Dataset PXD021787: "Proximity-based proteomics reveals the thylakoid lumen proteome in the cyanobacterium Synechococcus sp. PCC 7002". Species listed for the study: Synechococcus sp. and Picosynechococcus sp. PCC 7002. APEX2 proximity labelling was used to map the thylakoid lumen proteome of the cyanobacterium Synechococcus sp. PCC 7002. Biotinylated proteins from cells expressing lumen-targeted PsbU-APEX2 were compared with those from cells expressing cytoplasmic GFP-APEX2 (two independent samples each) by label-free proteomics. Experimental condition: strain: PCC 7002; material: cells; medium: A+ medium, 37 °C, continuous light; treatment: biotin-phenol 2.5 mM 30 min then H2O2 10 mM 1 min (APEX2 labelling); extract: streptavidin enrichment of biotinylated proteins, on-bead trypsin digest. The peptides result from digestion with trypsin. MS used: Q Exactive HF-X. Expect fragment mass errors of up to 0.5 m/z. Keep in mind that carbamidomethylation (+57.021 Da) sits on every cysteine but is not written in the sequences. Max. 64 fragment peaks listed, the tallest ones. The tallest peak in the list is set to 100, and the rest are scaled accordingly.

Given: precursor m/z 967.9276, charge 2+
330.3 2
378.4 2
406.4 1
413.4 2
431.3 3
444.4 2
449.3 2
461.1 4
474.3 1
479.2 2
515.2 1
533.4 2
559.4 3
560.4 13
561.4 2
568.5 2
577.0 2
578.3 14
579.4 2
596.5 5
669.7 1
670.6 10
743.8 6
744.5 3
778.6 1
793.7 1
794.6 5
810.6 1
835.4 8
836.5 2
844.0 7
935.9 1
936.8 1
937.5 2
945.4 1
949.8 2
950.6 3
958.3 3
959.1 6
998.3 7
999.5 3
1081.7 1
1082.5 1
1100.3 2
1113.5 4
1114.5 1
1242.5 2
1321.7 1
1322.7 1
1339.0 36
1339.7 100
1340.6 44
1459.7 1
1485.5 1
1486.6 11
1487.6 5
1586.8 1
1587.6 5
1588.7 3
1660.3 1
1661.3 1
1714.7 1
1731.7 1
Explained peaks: 835.4: y8+ | 998.3: y9+ +Y | 1113.5: y10+ +D | 1242.5: y11+ +E | 1339.7: y12+ +P | 670.6: y12++ | 1486.6: y13+ +F | 743.8: y13++ | 1587.6: y14+ +T | 844.0: y15++ +V | 596.5: b5+ | 937.5: b8+ +PED | 1731.7: b15+ | 431.3: b4-H2O+ | 578.3: b5-H2O+ | 959.1: parent-H2O++ | 579.4: b5-H2O+ isotope | 836.5: y8+ isotope | 999.5: y9+ isotope | 1114.5: y10+ isotope | 1340.6: y12+ isotope | 1487.6: y13+ isotope | 1588.7: y14+ isotope
Peptide call: FTVTFPEDYGNEEMAGK (confidence 0.99)
Formula: C86H123N19O30S
Bond coverage: 9 of 16
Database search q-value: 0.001
Neutral mass: 1933.841 Da
Order not fixed by the main ion series: F1-T2, G10-A15, G16-K17